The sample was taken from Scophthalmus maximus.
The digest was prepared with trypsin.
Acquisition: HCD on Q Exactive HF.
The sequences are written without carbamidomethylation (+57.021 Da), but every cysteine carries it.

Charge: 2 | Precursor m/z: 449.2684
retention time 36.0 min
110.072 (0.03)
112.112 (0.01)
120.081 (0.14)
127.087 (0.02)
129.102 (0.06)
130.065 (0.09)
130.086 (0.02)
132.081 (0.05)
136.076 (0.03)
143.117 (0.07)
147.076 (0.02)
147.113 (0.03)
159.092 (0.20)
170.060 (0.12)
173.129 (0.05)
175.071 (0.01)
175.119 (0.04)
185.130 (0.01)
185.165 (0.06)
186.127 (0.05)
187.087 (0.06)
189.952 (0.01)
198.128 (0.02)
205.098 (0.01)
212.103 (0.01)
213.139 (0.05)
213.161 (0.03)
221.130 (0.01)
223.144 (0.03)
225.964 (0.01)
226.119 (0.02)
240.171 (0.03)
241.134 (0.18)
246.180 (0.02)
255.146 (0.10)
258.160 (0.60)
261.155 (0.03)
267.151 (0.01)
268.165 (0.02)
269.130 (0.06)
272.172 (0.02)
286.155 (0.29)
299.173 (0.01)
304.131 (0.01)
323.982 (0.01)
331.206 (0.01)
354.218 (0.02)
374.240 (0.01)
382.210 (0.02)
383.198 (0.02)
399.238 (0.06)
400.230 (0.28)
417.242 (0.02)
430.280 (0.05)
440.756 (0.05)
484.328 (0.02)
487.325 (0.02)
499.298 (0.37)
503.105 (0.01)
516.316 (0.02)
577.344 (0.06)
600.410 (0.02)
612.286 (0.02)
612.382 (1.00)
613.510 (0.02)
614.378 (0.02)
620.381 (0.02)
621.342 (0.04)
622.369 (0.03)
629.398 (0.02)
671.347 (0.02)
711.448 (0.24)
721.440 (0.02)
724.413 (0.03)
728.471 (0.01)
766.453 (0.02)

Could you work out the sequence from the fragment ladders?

With a charge of 2+, the precursor at m/z 449.2684 amounts to 896.522 Da as a neutral molecule.

The y ladder begins at 19.018 (water plus a proton) and is read from the C-terminus:
y1 175.119: +156.101 = R
y2 272.172: +97.053 = P
y? 400.230: +128.058 = a gap that may be Q, or A + G (this step gives no order)
y? 499.298: +99.068 = V
y? 612.382: +113.084 = L/I
y? 711.448: +99.066 = V
Mass difference, last y ion to MH+: 186.08 = W

The b ions, taken from the N-terminus, build up from a proton (1.007):
b2 286.155: +285.148 = a gap that may be E + R, or V + W (this step gives no order)
b3 399.238: +113.083 = L/I

Result: WVLV<128.058>PR, incomplete where a mass is shown. Mass does not tell L from I, so L stands for either.

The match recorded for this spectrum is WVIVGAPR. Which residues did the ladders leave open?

128.058 Da is GA, whose residues add up to 128.059.
Calculated mass 896.523 Da; observed 896.522 Da.

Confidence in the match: 99%
Peak labels: y6 (612.382), a2 (258.160), y5 (499.298), b2 (286.155), y4 (400.230), y7 (711.448), imm(W) (159.092), y2-NH3 (255.146), int VI-CO (185.165), b3 (399.238), prec-NH3++ (440.756), y1 (175.119), int VI (213.161), y2 (272.172), y4-NH3 (383.198), int GAP (226.119)